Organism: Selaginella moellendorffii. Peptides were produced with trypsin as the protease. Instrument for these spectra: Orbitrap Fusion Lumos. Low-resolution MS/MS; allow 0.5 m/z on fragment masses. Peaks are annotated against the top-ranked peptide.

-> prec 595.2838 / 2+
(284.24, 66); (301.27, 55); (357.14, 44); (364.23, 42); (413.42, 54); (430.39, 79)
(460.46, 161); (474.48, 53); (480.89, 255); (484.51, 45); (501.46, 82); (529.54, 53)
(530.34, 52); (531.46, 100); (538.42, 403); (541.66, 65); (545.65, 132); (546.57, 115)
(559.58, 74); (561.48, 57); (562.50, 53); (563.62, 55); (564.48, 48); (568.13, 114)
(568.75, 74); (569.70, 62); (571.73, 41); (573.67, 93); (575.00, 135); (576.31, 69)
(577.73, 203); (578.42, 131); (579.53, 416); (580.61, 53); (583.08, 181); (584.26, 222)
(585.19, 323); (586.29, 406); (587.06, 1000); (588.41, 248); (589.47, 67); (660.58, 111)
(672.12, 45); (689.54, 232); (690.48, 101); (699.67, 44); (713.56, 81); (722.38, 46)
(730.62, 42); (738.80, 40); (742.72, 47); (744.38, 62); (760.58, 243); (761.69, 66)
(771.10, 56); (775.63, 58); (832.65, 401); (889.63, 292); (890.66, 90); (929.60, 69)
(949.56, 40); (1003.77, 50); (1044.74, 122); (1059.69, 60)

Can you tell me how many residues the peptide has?
The peptide has 11 residues.

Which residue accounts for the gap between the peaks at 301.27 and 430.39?
For a gap of 129.12, the match is glutamate (E), with residue mass 129.04.

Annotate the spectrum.
mz,ion
460.46,y(4)
531.46,y(5) +A
588.41,y(6) +G
689.54,y(7) +T
760.58,y(8) +A
889.63,y(9) +E
1003.77,y(10) +N
301.27,b(2) +WN
430.39,b(3) +E
501.46,b(4) +A
284.24,b(2)-NH3
413.42,b(3)-NH3
586.29,prec-H2O 2+
589.47,y(6) isotope
690.48,y(7) isotope
761.69,y(8) isotope
890.66,y(9) isotope

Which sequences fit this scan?
WNEATGAGQQK (99%)

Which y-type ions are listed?
y4, y5, y6, y7, y8, y9 and y10.

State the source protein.
BAT2 N-terminal domain-containing protein (SELMODRAFT_446880, D8SV41), residues 1124 to 1134 (not unique: other genes encoding it, 1).